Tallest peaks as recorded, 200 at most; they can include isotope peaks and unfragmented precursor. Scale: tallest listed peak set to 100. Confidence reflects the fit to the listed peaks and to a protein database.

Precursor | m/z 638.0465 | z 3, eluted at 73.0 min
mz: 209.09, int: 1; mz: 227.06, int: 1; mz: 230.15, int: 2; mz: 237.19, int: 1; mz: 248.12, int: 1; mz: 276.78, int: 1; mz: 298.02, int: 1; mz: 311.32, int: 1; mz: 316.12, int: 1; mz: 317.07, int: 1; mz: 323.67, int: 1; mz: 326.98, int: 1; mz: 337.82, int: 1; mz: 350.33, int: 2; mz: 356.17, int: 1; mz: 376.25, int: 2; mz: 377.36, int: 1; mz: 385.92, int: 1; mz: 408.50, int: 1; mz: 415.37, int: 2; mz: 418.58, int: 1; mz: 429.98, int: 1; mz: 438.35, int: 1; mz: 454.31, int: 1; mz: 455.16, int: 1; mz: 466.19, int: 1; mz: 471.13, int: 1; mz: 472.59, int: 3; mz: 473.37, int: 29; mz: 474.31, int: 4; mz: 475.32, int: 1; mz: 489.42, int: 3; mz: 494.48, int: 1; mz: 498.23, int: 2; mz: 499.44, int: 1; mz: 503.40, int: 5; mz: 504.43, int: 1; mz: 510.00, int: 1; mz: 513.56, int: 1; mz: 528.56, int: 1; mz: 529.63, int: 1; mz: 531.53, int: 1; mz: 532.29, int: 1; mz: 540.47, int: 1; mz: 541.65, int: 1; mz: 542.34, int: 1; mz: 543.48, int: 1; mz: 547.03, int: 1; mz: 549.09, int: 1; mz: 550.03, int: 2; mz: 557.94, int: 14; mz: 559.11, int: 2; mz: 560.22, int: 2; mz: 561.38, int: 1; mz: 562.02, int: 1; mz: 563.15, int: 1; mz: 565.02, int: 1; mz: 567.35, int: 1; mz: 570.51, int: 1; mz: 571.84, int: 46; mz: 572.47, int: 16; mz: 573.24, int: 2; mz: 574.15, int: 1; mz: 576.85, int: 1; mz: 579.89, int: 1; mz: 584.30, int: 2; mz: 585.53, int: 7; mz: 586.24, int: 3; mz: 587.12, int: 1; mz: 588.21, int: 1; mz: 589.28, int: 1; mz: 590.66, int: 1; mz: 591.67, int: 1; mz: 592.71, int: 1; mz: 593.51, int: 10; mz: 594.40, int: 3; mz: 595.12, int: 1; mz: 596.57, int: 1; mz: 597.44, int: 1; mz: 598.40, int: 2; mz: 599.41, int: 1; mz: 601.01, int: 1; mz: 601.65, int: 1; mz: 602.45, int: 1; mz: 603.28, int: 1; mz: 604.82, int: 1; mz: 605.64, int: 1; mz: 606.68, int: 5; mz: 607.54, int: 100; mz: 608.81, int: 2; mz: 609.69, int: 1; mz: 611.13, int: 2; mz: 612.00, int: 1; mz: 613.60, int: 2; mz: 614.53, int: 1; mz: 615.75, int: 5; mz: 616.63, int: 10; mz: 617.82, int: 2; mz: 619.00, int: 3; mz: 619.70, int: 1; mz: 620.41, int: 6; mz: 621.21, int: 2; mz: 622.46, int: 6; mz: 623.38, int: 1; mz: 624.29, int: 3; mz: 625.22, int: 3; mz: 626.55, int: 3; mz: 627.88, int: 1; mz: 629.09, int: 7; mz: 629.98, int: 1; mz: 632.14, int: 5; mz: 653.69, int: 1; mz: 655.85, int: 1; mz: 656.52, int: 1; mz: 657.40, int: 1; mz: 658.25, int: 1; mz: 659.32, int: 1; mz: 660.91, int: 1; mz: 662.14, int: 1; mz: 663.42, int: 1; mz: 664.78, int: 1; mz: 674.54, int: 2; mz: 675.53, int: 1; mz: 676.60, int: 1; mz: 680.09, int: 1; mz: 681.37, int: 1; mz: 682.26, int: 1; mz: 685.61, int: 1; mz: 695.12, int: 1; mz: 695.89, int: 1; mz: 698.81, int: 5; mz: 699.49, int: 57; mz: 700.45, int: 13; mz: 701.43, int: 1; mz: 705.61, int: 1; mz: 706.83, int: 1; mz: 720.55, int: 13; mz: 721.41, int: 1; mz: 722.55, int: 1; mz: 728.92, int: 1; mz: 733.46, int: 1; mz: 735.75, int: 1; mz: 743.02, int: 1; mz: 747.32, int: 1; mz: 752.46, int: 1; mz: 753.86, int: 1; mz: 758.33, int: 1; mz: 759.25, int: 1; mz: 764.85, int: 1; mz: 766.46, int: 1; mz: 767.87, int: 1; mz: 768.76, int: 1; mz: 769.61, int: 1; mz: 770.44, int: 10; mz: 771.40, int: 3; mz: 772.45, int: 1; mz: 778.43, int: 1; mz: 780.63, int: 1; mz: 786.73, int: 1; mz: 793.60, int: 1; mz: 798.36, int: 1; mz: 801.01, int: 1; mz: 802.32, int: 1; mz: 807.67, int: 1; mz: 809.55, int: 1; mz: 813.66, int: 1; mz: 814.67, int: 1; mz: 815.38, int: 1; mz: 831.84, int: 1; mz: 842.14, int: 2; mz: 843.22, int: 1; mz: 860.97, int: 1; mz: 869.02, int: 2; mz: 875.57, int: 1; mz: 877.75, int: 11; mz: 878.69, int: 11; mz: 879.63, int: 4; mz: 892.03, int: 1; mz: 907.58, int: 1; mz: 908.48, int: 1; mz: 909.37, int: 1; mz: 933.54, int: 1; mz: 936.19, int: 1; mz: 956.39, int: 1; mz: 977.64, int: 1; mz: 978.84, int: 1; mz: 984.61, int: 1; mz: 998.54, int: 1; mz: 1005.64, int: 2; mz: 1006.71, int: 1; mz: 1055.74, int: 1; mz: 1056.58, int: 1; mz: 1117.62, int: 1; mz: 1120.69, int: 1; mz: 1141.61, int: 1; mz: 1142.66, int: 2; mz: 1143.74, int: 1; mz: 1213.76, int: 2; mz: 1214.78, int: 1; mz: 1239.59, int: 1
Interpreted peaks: 473.37 is y2 +PK(+229.16), 699.49 is y4 +PE, 770.44 is y5 +A, 1005.64 is b5, 503.40 is b5++, 1213.76 is b7 +HA, 607.54 is b7++, 720.55 is b9++ +PE, 584.30 is y3-H2O, 598.40 is b7-H2O++, 632.14 is precursor-H2O+++, 474.31 is y2 13C, 700.45 is y4 13C, 1006.71 is b5 13C, 1214.78 is b7 13C
Hits:
1. (+229.16)-SK(+229.16)PSFHAPEPK(+229.16) [confident, 99%]
Calculated mass: 1911.1187 Da; Error: -0.5 ppm; Cleavages seen: 4 of 10; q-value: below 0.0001; Species: Homo sapiens; Measured neutral mass: 1911.118 Da; Residues the ladder does not order: S1-F5, P8-E9, P10-K11

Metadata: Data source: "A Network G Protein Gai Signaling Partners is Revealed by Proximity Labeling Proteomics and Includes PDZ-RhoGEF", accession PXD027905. The biological material was derived from Homo sapiens. enzyme=trypsin. MS/MS on Orbitrap Fusion, fragmentation by CID. Fragment m/z values are accurate only to about 0.5.